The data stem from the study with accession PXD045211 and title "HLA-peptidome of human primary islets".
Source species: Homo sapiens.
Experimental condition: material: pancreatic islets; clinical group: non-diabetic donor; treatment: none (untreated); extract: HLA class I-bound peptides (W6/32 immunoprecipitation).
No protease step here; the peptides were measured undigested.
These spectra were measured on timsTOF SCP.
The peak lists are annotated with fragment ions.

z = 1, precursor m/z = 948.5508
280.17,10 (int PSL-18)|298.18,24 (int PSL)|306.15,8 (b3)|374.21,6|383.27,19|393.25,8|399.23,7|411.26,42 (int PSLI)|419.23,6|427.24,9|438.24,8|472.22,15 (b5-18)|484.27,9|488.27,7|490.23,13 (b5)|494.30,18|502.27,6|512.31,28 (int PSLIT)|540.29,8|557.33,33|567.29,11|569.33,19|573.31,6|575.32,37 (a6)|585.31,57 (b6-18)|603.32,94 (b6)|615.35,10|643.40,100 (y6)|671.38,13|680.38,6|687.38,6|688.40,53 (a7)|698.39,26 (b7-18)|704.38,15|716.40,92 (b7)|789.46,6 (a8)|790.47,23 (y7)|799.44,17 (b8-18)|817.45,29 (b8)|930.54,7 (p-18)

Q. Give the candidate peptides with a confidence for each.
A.
1. TGFPSLITI (99%)